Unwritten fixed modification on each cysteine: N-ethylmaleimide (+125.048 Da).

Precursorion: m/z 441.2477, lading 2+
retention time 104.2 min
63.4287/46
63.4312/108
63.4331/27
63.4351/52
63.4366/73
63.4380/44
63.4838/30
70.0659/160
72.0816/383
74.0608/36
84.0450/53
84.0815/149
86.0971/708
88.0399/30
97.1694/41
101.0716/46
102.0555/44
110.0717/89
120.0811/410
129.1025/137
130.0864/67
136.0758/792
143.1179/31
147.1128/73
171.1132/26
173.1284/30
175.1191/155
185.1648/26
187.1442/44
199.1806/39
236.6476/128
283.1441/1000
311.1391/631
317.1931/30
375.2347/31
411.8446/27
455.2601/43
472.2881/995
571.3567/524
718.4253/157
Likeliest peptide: YFVPTVR
Posterior probability: 0.99
Modifications: none; Elemental formula: C43H64N10O10; Theoretical neutral mass: 880.4807 Da; Error: +0.2 ppm; Share of listed intensity explained: 72%; Cleavages seen: 5 of 6; Taxon: Drosophila melanogaster
Explained peaks:
| m/z | ion |
|---|---|
| 175.1191 | y1 |
| 375.2347 | y3 |
| 472.2881 | y4 |
| 236.6476 | y4++ |
| 571.3567 | y5 |
| 718.4253 | y6 |
| 311.1391 | b2 |
| 455.2601 | y4-NH3 |
| 283.1441 | a2 |
| 70.0659 | imm P |
| 72.0816 | imm V |
| 74.0608 | imm T |
| 120.0811 | imm F |
| 136.0758 | imm Y |

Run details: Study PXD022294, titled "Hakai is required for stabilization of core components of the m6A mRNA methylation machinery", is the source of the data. Sampled organism(s): Drosophila melanogaster. Recorded for this sample: strain: S2R+; material: cells; genotype: control knockdown (lacZ dsRNA). Cleaved with trypsin. Precursors were fragmented using HCD; instrument: Q Exactive Plus.